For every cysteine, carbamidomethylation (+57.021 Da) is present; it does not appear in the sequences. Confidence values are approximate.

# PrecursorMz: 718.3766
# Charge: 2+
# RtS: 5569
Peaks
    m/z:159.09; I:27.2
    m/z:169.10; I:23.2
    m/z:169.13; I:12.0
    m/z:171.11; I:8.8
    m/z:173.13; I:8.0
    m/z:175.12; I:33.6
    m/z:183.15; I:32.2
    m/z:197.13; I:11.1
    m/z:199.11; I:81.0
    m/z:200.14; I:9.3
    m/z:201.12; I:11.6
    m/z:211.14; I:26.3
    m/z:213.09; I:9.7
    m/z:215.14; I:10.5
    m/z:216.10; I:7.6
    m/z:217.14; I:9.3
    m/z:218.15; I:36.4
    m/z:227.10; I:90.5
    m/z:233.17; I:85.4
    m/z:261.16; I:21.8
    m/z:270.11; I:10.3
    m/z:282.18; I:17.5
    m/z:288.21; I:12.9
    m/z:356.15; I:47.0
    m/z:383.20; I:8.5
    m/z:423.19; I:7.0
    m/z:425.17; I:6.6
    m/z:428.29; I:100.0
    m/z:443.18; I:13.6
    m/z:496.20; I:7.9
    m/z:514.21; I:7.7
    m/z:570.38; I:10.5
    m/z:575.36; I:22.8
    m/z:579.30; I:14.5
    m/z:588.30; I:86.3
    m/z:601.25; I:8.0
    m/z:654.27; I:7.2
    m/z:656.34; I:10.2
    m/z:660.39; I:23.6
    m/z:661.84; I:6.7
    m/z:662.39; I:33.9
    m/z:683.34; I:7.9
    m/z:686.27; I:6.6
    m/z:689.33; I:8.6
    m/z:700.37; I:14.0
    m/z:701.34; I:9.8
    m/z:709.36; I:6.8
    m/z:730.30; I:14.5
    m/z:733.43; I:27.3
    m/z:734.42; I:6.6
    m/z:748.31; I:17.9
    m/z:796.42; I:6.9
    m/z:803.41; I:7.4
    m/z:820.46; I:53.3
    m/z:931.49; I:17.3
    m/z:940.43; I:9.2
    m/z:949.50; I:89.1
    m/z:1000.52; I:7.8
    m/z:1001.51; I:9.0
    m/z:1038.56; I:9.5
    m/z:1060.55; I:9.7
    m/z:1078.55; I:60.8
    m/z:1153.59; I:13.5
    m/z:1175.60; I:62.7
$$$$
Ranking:
- LFPEESASFPLAK, probability 0.99
Modified residues: none; Formula: C68H102N14O20; Bond coverage: 10 of 12; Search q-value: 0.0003; Protein: Peroxisomal membrane protein PMP22 (733112, Q1HPY9); Position in protein: 79-91; Species: Bombyx mori; Precursor neutral mass: 1434.739 Da; Order not fixed by the main ion series: P10-L11, A12-K13
Peak identities: y(4) 428.29, int PE 227.10, y(9) 949.50, y(11) 2+ 588.30, a(2) 233.17, int PE-CO 199.11, y(11) 1175.60, y(10) 1078.55, y(8) 820.46, int PEE 356.15, y(2) 218.15, y(6) 662.39, int PL-CO 183.15, y(7) 733.43, int PL 211.14, y(5) 575.36, b(2) 261.16, int PLA 282.18, y(9)-H2O 931.49, y(11)-H2O 2+ 579.30, int PEES 443.18, y(2)-NH3 201.12, y(2)-H2O 200.14, int PEESAS 601.25, int PEESA 514.21, y(12) 2+ 661.84

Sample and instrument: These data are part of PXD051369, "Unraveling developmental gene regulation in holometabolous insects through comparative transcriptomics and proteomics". Organism: Bombyx mori. Recorded for this sample: material: whole animal; time: pupa, day 3 post-pupation; stage: pupa. The peptides result from digestion with trypsin. MS2 spectra: HCD, acquired on Orbitrap Exploris 480.